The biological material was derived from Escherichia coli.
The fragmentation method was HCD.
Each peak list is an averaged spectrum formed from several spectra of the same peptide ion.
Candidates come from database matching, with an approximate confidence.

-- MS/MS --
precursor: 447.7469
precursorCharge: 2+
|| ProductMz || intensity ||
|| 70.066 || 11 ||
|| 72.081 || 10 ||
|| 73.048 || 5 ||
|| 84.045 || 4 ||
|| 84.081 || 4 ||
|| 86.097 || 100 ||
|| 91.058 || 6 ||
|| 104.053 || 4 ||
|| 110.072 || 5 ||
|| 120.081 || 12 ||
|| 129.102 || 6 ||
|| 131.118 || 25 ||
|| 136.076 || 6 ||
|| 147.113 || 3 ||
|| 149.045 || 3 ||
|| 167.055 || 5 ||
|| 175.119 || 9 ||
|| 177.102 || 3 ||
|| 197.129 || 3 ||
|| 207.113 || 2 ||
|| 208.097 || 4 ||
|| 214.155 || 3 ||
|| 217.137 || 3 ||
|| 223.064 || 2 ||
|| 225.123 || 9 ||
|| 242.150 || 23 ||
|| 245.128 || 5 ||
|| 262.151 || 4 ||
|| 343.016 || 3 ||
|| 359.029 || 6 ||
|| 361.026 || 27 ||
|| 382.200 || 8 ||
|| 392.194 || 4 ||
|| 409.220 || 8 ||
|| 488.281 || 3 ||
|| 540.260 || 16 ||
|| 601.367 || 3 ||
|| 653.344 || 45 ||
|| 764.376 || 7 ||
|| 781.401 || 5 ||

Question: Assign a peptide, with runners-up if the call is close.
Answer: LQLMFSR, confident

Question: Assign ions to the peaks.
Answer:
imm. Q-NH3	84.05
imm. L/I	86.10
imm. M	104.05
imm. F	120.08
y1	175.12
a2	214.16
internal LM-CO	217.14
b2-NH3	225.12
b2	242.15
internal LM	245.13
y2	262.15
y6-H2O(2+)	382.20
y3-NH3	392.19
y3	409.22
y4	540.26
y5	653.34
y6-NH3	764.38
y6	781.40

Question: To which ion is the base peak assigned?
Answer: Identity of m/z 86.097: imm. L/I - the immonium ion of leucine or isoleucine.